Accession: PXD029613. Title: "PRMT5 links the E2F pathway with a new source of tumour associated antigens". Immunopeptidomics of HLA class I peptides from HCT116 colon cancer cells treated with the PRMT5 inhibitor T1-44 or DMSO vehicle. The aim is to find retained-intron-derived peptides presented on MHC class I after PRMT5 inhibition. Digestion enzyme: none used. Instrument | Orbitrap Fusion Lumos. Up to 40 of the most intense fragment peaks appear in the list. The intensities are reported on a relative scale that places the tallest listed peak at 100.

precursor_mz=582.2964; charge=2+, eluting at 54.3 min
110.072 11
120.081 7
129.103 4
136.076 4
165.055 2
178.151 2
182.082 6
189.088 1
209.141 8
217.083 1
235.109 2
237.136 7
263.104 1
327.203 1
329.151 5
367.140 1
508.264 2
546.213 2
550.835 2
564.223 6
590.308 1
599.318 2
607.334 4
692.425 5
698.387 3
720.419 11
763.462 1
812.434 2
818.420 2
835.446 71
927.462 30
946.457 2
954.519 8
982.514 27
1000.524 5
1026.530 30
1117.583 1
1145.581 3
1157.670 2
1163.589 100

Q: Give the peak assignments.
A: 182.082 (y1), 329.151 (y2), 812.434 (y6), 927.462 (y7), 1026.530 (y8), 237.136 (b2), 508.264 (b4), 607.334 (b5), 720.419 (b6), 835.446 (b7), 982.514 (b8), 590.308 (b5-NH3), 818.420 (b7-NH3), 209.141 (a2), 692.425 (a6), 954.519 (a8), 1163.589 (precursor), 235.109 (int(DF-CO)), 263.104 (int(DF)), 110.072 (Imm-H), 120.081 (Imm-F), 136.076 (Imm-Y)

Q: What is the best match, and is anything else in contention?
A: HVDRVIDFY
Match confidence: 0.99

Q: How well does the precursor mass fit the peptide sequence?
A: The theoretical m/z is 582.2958, which gives an error of +1.0 ppm.

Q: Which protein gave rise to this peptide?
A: Kynurenine/alpha-aminoadipate aminotransferase, mitochondrial (AADAT, Q8N5Z0), residues 318 to 326.

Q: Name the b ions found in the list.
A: b2, b4, b5, b6, b7 and b8.

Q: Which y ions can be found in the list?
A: y1, y2, y6, y7 and y8.